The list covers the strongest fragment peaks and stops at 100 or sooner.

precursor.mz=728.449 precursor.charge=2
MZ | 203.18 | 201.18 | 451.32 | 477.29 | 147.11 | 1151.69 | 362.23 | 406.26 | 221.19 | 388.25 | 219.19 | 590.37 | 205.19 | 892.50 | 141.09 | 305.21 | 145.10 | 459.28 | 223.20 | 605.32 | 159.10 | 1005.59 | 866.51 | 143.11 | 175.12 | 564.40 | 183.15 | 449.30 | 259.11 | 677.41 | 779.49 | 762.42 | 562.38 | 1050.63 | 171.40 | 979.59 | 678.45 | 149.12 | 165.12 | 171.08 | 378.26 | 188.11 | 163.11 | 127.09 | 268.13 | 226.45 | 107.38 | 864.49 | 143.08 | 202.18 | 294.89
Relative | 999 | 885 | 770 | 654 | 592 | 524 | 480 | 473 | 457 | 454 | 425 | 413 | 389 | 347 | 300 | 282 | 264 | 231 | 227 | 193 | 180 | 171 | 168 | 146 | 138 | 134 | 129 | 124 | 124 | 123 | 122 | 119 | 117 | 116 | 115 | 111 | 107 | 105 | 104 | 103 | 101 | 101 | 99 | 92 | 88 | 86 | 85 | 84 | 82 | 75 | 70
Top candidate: [iTRAQ8plex]-TAISTNIK[iTRAQ8plex], fairly high
Modified residues: an iTRAQ 8-plex tag on the N-terminus and an iTRAQ 8-plex tag on K8; Elemental formula: C50[13C]14H114N16[15N]2O19; Theoretical neutral mass: 1454.8918 Da; Bond coverage: 7 of 7; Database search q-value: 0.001; Measured neutral mass: 1454.883 Da; Order taken from the database: none
Assignments:
- tag ion, 305.21
- a1, 378.26
- b1, 406.26
- a2, 449.30
- y1, 451.32
- b2-H2O, 459.28
- b2, 477.29
- a3, 562.38
- y2, 564.40
- b4, 677.41
- y3, 678.45
- y4, 779.49
- y5, 866.51
- b6, 892.50
- b7, 1005.59
- y7, 1050.63

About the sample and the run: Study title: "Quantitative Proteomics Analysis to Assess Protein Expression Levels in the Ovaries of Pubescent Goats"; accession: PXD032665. Sampled organism(s): Capra hircus. Recorded for this sample: strain: Anhui white goat; material: ovary; itraq mix: prepubertal and pubertal ovaries. Proteolysis was carried out with trypsin. Run on Q Exactive HF.